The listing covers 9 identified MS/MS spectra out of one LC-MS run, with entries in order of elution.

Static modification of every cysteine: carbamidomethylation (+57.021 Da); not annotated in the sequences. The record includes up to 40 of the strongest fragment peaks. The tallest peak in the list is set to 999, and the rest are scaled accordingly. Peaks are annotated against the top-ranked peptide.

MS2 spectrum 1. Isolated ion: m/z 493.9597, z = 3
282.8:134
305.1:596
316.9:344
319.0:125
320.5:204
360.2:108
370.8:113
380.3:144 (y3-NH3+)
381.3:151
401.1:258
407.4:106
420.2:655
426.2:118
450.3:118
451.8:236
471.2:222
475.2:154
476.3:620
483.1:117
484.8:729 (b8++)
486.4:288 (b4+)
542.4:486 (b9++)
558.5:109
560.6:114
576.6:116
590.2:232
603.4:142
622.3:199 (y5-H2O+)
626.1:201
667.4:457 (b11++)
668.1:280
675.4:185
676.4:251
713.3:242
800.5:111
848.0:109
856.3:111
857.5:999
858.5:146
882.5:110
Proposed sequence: RTVEILKQDLHK 90%
Error: +0.2 ppm
Cleavages seen: 4 of 11
Protein match: ATP synthase subunit alpha (atpA, A0A2T5IN56)

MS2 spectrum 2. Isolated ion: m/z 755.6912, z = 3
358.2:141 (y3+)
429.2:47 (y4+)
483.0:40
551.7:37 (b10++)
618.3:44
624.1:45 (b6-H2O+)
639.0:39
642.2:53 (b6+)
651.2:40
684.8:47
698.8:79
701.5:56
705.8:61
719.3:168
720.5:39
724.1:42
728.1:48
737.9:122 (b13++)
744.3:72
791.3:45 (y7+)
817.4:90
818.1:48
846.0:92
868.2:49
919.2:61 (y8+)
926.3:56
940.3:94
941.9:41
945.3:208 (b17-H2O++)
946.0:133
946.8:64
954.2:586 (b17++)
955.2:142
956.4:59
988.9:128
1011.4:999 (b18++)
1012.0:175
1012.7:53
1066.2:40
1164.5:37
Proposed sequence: DADRLAELAFEDQCTTANPK 99%
Error: +6.1 ppm
Cleavages seen: 7 of 19
Protein match: Aldehyde-alcohol dehydrogenase (C8U37_1337, A0A2T5I843)

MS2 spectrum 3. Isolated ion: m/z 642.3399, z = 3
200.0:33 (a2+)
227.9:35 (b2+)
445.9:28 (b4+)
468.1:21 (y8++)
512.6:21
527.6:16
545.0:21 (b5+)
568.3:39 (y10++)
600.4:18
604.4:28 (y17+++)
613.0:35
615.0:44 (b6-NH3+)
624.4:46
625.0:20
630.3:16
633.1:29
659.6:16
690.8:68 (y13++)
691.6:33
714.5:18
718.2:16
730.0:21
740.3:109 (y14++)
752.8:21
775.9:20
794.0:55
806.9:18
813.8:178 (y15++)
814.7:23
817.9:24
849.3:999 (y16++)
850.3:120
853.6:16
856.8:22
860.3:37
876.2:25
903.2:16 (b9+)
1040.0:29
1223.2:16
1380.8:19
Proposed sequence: NIAFVSASLSNPINGQHR 90%
Error: +3.3 ppm
Cleavages seen: 8 of 17
Protein match: Catabolite control protein A (C8U37_109115, A0A2T5IKK2)

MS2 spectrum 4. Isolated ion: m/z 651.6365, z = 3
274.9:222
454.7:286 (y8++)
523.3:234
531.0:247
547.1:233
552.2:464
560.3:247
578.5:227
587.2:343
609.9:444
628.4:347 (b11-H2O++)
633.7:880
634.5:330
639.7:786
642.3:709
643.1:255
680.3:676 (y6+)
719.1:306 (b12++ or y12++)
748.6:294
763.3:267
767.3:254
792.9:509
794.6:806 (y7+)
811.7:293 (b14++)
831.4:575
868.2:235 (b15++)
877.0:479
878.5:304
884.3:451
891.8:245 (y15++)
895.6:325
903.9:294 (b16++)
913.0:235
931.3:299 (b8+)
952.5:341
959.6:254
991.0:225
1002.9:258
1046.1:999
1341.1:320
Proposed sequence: VASEENDWDLNYGEIAK 90%
Error: +3.9 ppm
Cleavages seen: 8 of 16
Protein match: 6-phosphogluconate dehydrogenase, decarboxylating (C8U37_10721, A0A2T5ILF1)

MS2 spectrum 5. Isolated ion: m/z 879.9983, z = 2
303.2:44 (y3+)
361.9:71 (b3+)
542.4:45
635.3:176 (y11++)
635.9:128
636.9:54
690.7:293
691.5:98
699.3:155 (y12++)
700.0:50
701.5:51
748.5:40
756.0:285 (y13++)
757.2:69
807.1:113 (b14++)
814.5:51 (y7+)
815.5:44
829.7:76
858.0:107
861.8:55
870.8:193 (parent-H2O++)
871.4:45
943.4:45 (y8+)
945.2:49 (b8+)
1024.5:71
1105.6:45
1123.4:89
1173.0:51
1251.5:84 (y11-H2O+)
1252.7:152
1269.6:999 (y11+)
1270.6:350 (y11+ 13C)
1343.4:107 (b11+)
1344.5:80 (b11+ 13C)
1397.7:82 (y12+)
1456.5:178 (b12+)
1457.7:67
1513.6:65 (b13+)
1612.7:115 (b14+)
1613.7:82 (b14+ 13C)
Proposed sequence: TFIQPTQELRELGVK 99%
Error: +8.2 ppm
Cleavages seen: 9 of 14
Protein match: Amidophosphoribosyltransferase (purF, A0A2T5IIH2)

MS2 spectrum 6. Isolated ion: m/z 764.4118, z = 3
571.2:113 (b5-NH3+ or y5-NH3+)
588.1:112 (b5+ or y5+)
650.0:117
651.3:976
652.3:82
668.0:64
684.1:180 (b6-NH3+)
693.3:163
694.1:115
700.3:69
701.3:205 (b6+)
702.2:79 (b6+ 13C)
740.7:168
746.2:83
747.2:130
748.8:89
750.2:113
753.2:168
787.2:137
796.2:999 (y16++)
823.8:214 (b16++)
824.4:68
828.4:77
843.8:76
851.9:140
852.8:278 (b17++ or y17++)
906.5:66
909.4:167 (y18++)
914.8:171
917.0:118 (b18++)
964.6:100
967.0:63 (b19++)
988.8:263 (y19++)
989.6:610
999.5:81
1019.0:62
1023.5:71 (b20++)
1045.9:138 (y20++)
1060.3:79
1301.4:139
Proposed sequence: SNICLIGPTGSGKTFLGQTLAR 99%
Error: +1.4 ppm
Cleavages seen: 8 of 21
Protein match: ATP-dependent Clp protease ATP-binding subunit ClpX (clpX, A0A2T5ILN0)

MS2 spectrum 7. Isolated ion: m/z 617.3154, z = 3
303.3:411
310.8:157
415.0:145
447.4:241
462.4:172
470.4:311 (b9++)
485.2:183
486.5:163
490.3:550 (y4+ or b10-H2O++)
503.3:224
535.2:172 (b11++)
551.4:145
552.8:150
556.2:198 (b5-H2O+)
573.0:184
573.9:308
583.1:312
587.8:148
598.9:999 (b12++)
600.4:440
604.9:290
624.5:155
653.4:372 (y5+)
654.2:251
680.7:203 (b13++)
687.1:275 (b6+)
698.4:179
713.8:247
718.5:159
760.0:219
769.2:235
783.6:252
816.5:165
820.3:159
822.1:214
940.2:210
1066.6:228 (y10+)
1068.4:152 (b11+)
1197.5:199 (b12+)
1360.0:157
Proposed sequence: M[Oxidation]LIAELPGVGAEYPMSR 90%
Error: +7.0 ppm
Cleavages seen: 6 of 16
Protein match: Aldehyde-alcohol dehydrogenase (C8U37_1337, A0A2T5I843)

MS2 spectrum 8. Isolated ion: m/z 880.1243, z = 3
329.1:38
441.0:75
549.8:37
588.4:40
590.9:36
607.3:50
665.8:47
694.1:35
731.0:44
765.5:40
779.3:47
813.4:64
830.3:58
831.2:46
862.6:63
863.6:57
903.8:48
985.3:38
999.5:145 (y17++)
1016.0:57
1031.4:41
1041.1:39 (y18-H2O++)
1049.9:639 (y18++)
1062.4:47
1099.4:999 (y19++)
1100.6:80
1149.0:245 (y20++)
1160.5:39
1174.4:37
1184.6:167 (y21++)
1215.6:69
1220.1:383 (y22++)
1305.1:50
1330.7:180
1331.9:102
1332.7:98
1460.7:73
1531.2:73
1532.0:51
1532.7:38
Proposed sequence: AQAAVVTEM[Oxidation]DLLSTYAADLQDKIR 90%
Error: +7.2 ppm
Cleavages seen: 6 of 23
Protein match: Phosphomannomutase (C8U37_10129, A0A2T5IQT0)

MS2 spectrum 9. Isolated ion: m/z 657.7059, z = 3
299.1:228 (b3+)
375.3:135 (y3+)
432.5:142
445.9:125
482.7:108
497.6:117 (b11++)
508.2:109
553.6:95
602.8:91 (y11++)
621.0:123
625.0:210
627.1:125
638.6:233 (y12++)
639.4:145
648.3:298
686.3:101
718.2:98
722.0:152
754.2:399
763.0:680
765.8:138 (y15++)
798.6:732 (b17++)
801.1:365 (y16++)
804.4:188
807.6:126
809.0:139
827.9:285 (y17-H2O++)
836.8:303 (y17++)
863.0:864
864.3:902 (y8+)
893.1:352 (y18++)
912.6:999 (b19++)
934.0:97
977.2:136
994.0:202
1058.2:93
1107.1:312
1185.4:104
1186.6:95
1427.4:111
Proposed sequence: NALAALAAAQVLGM[Oxidation]TIAEVK 99%
Error: +4.5 ppm
Cleavages seen: 10 of 19
Protein match: UDP-N-acetylmuramoyl-tripeptide--D-alanyl-D-alanine ligase (murF, A0A2T5IF31)

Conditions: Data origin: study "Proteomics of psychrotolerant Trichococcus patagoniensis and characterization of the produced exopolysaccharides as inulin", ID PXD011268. The sample originates from Trichococcus patagoniensis. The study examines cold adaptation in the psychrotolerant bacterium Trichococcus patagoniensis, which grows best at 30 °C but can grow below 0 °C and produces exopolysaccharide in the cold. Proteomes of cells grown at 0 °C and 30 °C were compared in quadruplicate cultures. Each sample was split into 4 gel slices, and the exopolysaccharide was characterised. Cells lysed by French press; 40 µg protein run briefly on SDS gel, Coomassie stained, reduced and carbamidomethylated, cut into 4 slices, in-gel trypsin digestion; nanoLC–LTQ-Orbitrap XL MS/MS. Experimental condition: strain: DSM 18806T; material: cells; treatment: growth at 30 °C; extract: French press lysate, in-gel tryptic digest; fraction: gel slice b. For digestion, trypsin was used. Fragmentation | CID. The fragment scans are low resolution (about ±0.5 m/z).